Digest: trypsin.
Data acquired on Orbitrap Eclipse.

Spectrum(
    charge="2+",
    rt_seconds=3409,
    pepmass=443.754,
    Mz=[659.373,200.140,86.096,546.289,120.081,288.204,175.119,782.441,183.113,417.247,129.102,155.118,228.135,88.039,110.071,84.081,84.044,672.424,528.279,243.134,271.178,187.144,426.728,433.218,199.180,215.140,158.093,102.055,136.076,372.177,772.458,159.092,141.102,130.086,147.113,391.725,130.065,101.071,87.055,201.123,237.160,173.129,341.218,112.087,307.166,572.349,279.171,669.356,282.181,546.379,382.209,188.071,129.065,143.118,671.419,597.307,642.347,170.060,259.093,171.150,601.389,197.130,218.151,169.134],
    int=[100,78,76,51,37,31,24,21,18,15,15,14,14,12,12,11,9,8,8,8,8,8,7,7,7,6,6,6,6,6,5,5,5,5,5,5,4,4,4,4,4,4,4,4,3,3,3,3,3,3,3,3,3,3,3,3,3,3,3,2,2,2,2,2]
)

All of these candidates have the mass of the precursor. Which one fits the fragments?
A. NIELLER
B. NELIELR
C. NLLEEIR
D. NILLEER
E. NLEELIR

C, NLLEEIR. b and y ions matched in the spectrum: 5 for A, 4 for B, 8 for C, 6 for D and 5 for E.

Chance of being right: 99%
Assignments:
175.119  y1
288.204  y2
417.247  y3
546.289  y4
659.373  y5
772.458  y6
228.135  b2
341.218  b3
158.093  y1-NH3
271.178  y2-NH3
528.279  y4-H2O
642.347  y5-NH3
87.055  a1
200.140  a2
215.140  int. LE-CO
243.134  int. LE
259.093  int. EE
372.177  int. LEE
84.044  imm(E-H2O)
86.096  imm(L/I)
102.055  imm(E)
112.087  imm(R-NH3)